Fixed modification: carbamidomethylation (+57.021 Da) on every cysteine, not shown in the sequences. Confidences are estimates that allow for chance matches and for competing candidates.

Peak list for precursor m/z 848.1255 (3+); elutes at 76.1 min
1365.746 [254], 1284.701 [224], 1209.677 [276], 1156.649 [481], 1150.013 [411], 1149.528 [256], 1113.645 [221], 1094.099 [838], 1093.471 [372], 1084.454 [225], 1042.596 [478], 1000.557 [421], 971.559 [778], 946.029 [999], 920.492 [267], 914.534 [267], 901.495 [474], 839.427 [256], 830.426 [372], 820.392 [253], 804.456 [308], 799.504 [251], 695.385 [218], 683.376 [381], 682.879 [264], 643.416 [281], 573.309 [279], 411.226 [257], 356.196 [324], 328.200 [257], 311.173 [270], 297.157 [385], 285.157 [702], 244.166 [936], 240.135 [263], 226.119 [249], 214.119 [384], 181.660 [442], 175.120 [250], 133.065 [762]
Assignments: 214.119 is b3; 240.135 is int AAP; 285.157 is b4; 297.157 is int APQ; 311.173 is int AAAP; 328.200 is a5; 356.196 is b5; 643.416 is y7; 799.504 is y9; 914.534 is y10; 946.029 is y21 2+; 971.559 is y11; 1042.596 is y12; 1094.099 is y24 2+; 1113.645 is y13
Suggested sequence: AAAAAPQAPPKPADTAAAGN[+0.9840]GVVAALAAK
P(correct): 90%
Modifications: deamidation on N20; Chemical formula: C111H184N32O36; Intensity explained: 43%; From protein: Multifunctional 2-oxoglutarate metabolism enzyme (kgd, P9WIS5); Taxon: Mycobacterium tuberculosis; Observed mass: 2541.355 Da

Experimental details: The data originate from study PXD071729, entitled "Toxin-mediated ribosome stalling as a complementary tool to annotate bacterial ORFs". The sample under study is from Mycobacterium tuberculosis H37Rv. The protease here was trypsin. Spectrometer: Orbitrap Eclipse.